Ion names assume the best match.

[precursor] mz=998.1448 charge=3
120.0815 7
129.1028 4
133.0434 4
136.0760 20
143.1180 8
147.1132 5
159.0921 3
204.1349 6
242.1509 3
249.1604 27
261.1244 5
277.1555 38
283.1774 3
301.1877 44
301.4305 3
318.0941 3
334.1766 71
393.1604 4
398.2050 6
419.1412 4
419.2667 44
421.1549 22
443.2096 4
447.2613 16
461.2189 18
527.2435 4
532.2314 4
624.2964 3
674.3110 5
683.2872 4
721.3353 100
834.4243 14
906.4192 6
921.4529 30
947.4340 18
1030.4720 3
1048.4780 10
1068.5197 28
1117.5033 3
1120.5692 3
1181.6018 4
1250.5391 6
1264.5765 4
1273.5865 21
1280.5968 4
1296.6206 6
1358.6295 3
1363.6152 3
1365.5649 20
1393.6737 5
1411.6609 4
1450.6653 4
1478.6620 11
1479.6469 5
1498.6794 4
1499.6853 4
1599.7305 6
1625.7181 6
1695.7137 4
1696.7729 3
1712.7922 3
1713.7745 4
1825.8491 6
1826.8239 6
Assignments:
- immonium F, 120.0815
- y1-H2O+, 129.1028
- immonium C(cam), 133.0434
- immonium Y, 136.0760
- y1+, 147.1132
- y2+, 204.1349
- a2+, 249.1604
- int PY, 261.1244
- b2+, 277.1555
- y3-H2O+, 283.1774
- y3+, 301.1877
- int SDD, 318.0941
- b3+, 334.1766
- int PGDK, 398.2050
- int TSDD, 419.1412
- a4+, 419.2667
- int PYC[Carbamidomethyl], 421.1549
- y4-H2O+, 443.2096
- b4+, 447.2613
- y4+, 461.2189
- int PGDKE, 527.2435
- int PGDKEF, 674.3110
- y6+, 721.3353
- y7+, 834.4243
- b16++, 906.4192
- y8+, 921.4529
- y9+, 1068.5197
- b10+, 1120.5692
- y10+, 1181.6018
- y22-H2O++, 1264.5765
- y22++, 1273.5865
- b11+, 1280.5968
- y11+, 1296.6206
- y24++, 1358.6295
- b12+, 1393.6737
- y12+, 1411.6609
- y13+, 1498.6794
- y13+ isotope, 1499.6853
- y14+, 1599.7305
Sequence: YLGIPGDKEFC[Carbamidomethyl]ITSDDLFSLPYC[Carbamidomethyl]PGK 99%
Modified residues: carbamidomethylation on C11 and carbamidomethylation on C23
Cleavages seen: 18 of 25
Protein match: thioredoxin-disulfide reductase (NADPH) (txnrd3, A0A8M1PCD1)
Position in protein: 270-295
Organism: Danio rerio
Precursor neutral mass: 2991.413 Da

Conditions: The analysed material came from Danio rerio. Sample details: material: gastrointestinal tract. Cleaved with trypsin. The spectra come from Q Exactive HF, and fragmentation was by HCD.